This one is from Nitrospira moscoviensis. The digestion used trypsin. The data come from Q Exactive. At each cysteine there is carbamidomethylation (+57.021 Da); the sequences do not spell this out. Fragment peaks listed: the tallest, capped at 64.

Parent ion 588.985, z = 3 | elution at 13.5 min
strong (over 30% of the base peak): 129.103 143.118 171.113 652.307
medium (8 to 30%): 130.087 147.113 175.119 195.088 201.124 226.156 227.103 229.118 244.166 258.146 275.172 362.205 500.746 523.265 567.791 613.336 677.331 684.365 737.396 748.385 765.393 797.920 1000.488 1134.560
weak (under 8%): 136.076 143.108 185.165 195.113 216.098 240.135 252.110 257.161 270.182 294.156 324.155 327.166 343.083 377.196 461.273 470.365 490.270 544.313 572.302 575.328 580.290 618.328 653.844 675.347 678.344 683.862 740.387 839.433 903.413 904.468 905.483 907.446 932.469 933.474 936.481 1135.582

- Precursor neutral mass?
  1763.933 Da. Working: subtract the proton mass 1.00728 from the m/z, then multiply by 3.

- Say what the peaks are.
  y1-H2O = 129.103; y1-NH3 = 130.087; a2 = 143.118; y1 = 147.113; b2 = 171.113; internal VE-CO = 201.124; internal SQ = 216.098; internal VE = 229.118; y2-H2O = 257.161; y2-NH3 = 258.146; b3 = 270.182; y2 = 275.172; y3 = 362.205; y4 = 461.273; y5-NH3 = 572.302; y10-NH3²⁺ = 618.328; y11-NH3²⁺ = 675.347; y11²⁺ = 683.862; y11²⁺ iso1 = 684.365; y12²⁺ = 748.385; y13²⁺ = 797.920

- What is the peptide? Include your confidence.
  GLVENQHRLEQVSQK 99%
Probably co-isolated: HGVTQELPPEPASM[Oxidation]QK (3+), giving b2 = 195.088; b3 = 294.156; b5 = 523.265; b6 = 652.307; y6 = 677.331; b7 = 765.393